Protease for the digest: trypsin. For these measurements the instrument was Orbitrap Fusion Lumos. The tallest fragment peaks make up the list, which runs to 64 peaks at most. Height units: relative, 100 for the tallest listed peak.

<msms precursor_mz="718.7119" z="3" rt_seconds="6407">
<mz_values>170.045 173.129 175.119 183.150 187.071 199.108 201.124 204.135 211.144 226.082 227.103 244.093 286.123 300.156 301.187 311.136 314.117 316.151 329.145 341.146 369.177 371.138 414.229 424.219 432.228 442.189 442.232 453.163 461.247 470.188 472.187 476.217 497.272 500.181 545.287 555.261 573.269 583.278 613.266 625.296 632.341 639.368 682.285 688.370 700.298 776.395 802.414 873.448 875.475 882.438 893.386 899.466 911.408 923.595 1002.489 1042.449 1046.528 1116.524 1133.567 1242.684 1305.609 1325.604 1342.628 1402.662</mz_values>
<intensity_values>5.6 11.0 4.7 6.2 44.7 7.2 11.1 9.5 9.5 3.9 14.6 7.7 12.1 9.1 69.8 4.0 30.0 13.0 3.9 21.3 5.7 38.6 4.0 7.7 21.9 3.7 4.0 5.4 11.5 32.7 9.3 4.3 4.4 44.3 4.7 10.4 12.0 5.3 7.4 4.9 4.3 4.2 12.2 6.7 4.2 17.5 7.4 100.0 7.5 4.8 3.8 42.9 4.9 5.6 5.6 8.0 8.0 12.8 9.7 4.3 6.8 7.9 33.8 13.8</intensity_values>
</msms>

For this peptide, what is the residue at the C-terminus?
Arginine, R.

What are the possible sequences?
- SIDLPLLPGN[Deamidated]SFPNNIGQTR | fairly high

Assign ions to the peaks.
y8 at 899.466; y13 at 1402.662; b3 at 316.151; y10-NH3 at 1116.524; y4 at 461.247; b2 at 201.124; a2 at 173.129; y10 at 1133.567; y9 at 1046.528; y7 at 802.414; y12 at 1305.609; y6 at 688.370; y8-NH3 at 882.438; y1 at 175.119; b6 at 639.368

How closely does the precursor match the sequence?
The m/z calculates to 718.7112, so the error is +1.0 ppm.

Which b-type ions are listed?
b2, b3 and b6.